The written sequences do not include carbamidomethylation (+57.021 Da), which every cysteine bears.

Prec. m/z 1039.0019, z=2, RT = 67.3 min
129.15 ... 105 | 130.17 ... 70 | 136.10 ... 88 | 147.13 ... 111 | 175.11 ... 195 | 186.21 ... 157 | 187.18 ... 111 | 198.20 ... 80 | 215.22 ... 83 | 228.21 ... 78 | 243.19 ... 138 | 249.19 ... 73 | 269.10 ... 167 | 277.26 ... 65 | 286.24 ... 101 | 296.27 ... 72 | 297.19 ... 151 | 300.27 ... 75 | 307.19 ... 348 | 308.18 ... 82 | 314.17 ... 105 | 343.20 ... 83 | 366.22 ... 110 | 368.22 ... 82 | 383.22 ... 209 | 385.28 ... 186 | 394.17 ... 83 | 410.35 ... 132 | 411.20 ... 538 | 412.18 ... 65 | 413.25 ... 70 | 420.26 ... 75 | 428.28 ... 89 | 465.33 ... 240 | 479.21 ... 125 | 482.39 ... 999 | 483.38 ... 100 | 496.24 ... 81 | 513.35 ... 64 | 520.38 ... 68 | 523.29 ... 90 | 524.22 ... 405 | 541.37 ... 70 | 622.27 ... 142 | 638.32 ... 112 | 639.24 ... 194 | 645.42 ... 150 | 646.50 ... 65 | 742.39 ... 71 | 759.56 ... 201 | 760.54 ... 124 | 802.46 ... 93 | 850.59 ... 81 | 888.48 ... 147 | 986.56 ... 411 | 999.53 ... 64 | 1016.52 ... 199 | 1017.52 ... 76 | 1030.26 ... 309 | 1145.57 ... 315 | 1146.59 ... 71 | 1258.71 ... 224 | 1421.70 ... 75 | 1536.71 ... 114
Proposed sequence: QGGANIDYLEQENYPPLR
Probability correct: 0.99
Close rivals: none
Modified residues: none | Molecular formula: C91H137N25O31 | Monoisotopic mass: 2075.9912 Da | Precursor error: -1.0 ppm | Matched intensity: 69% | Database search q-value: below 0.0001 | Precursor neutral mass: 2075.989 Da | Order not fixed by the main ion series: Q1-G2, P16-L17
Annotation:
136.10	imm Y
175.11	y1
186.21	b2
215.22	a3
243.19	b3
286.24	a4
296.27	b4-H2O
297.19	b4-NH3
314.17	b4
368.22	y3-NH3
385.28	y3
411.20	b5-NH3
412.18	b5-NH3 isotope
428.28	b5
465.33	y4-NH3
482.39	y4
483.38	y4 isotope
513.35	a6
523.29	b6-H2O
524.22	b6-NH3
541.37	b6
638.32	b7-H2O
639.24	b7-NH3
645.42	y5
646.50	y5 isotope
742.39	y6-NH3
759.56	y6
760.54	y6 isotope
802.46	b8-NH3
888.48	y7
999.53	y8-NH3
1016.52	y8
1017.52	y8 isotope
1030.26	prec-H2O++
1145.57	y9
1146.59	y9 isotope
1258.71	y10
1421.70	y11
1536.71	y12

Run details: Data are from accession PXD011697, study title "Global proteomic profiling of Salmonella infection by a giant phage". The sample was prepared from Salmonella phage SPN3US. Experimental condition: material: cells; medium: M9CA medium with glucose. The enzyme used for digestion was trypsin. Data were collected on Orbitrap Fusion Lumos. Fragments were measured at unit resolution, so match them within 0.5 m/z.